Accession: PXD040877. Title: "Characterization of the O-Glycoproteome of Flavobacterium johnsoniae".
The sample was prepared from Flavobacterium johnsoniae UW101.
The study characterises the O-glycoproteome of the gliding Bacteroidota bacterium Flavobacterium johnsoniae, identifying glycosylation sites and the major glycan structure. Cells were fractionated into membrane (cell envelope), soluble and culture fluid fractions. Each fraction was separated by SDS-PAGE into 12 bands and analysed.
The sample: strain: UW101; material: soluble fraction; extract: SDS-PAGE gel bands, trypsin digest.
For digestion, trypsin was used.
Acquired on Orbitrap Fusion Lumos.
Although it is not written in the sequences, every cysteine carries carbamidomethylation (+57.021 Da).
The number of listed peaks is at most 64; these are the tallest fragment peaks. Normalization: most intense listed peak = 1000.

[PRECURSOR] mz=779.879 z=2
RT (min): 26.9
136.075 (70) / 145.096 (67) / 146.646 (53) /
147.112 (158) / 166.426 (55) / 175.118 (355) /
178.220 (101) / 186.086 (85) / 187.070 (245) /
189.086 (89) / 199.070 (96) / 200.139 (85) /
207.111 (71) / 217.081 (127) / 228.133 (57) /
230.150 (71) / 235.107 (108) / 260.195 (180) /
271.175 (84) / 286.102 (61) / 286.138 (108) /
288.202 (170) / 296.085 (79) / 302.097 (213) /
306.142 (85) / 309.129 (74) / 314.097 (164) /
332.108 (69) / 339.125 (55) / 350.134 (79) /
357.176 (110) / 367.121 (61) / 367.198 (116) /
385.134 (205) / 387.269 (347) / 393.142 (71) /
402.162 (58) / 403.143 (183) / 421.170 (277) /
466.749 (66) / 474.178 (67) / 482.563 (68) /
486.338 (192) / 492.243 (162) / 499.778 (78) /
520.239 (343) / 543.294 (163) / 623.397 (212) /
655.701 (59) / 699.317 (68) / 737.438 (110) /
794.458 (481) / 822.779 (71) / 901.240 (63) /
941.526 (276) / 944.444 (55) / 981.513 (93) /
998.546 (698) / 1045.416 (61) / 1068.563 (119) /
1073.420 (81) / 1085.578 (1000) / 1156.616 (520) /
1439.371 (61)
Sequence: ADDTASGFGNHVVIR (99%)
Modified residues: none
Molecular formula: C66H103N21O23
Explained intensity: 66%
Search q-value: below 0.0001
Protein match: Zoocin A peptidase family M23 (Fjoh_1893, A5FIP8)
Precursor neutral mass: 1557.743 Da
Residues the ladder does not order: A1-D2
Peak identities: 175.118 -> y1, 187.070 -> b2, 189.086 -> internal DT-CO, 199.070 -> internal DT-H2O, 217.081 -> internal DT, 271.175 -> y2-NH3, 288.202 -> y2, 302.097 -> b3, 309.129 -> internal GNH, 314.097 -> internal DDT-H2O, 332.108 -> internal DDT, 385.134 -> b4-H2O, 387.269 -> y3, 403.143 -> b4, 474.178 -> b5, 486.338 -> y4, 499.778 -> y9 2+, 543.294 -> y10 2+, 623.397 -> y5, 737.438 -> y6, 794.458 -> y7, 941.526 -> y8, 981.513 -> y9-NH3, 998.546 -> y9, 1068.563 -> y10-NH3, 1073.420 -> b11, 1085.578 -> y10, 1156.616 -> y11